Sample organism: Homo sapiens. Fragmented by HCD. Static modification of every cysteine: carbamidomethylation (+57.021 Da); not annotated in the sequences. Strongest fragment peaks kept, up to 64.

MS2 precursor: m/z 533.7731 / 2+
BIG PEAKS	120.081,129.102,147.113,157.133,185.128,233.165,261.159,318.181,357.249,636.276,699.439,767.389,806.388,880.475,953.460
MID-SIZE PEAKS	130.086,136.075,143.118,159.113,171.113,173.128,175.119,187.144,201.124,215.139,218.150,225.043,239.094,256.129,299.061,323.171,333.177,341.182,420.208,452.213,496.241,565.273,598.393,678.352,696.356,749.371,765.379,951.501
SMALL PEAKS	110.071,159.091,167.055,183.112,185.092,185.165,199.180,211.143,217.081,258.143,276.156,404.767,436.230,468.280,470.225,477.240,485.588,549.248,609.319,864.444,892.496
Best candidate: LFGLSESDAK
Est. probability: 99%
Lower-ranked matches: none
Modifications: none
Precursor mass error: -2.4 ppm
Intensity explained: 55%
Source protein: Ribonuclease P protein subunit p30 (RPP30, P78346)
Neutral mass: 1065.532 Da
What each peak is:
120.081 immonium F
129.102 y1-H2O+
130.086 y1-NH3+
143.118 int GL-CO
147.113 y1+
171.113 int GL
201.124 y2-NH3+
217.081 int SE
218.150 y2+
233.165 a2+
258.143 int GLS
261.159 b2+
318.181 b3+
333.177 y3+
420.208 y4+
549.248 y5+
636.276 y6+
749.371 y7+
806.388 y8+
953.460 y9+